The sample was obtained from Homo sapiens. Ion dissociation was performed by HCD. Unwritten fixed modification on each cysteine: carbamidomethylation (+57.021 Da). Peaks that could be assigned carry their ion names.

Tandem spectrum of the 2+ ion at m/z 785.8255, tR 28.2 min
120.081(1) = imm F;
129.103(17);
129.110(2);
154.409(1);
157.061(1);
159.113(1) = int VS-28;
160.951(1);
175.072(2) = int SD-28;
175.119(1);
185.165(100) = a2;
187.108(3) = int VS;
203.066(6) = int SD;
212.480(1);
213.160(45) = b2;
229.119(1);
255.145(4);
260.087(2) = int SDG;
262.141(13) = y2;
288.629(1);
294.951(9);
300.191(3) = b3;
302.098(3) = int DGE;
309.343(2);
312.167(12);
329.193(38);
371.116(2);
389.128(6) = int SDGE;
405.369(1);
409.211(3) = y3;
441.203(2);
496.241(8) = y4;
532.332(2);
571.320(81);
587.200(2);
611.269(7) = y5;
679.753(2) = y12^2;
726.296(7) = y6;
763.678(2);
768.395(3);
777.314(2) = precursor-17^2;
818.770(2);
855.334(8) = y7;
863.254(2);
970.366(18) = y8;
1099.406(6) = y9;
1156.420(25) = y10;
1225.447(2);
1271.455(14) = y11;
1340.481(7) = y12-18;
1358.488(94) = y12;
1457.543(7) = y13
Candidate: IVSDGEDEDDSFKD
Probability correct: 99%
Chemical formula: C64H95N15O31
Backbone bonds with an ion: 12 of 13
From protein: DNA excision repair protein ERCC-6-like (ERCC6L, Q2NKX8)
Position in protein: 1026-1039
Protein's organism: Homo sapiens